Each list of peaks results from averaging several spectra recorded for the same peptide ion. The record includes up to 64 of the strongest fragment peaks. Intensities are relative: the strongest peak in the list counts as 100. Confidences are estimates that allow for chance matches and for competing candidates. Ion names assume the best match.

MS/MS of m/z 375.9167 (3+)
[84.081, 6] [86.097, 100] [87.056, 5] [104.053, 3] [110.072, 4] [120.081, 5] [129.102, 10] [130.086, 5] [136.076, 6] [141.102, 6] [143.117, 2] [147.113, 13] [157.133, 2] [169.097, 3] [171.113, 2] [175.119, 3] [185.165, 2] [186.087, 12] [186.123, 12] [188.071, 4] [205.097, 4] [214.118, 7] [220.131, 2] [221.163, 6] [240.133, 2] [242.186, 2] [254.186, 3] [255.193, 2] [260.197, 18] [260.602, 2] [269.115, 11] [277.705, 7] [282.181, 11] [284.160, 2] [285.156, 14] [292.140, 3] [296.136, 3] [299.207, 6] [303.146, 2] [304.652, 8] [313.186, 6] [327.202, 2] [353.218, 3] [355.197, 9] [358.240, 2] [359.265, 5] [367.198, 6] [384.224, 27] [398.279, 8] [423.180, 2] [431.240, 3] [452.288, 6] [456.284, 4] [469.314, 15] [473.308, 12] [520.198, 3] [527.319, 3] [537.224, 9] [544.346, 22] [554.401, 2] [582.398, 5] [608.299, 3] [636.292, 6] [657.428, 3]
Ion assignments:
m/z 84.081: imm. K-NH3
m/z 86.097: imm. L/I
m/z 87.056: imm. N
m/z 129.102: y1-H2O
m/z 130.086: y1-NH3
m/z 141.102: b2-H2O++
m/z 143.117: a1
m/z 147.113: y1
m/z 171.113: b1
m/z 186.087: int AN
m/z 186.123: int NV-CO
m/z 214.118: int NV
m/z 242.186: y2-H2O
m/z 260.197: y2
m/z 282.181: b2-NH3
m/z 285.156: int ANV
m/z 299.207: b2
m/z 327.202: int NVL
m/z 359.265: y3
m/z 398.279: b3
m/z 452.288: b4-NH3
m/z 456.284: y4-NH3
m/z 469.314: b4
m/z 473.308: y4
m/z 527.319: y5-NH3
m/z 544.346: y5
m/z 554.401: a5
m/z 582.398: b5
m/z 657.428: y6
Best hit: [+57.0215]-LKVAIANVLK
Confidence: 0.65
Alternatives: LK[+57.0215]VAIANVLK (0.35)
Source protein: Small ribosomal subunit protein uS8 (rpsH, P0A7W7); Protein positions: 32-41

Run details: This one is from Escherichia coli. Fragmentation: HCD.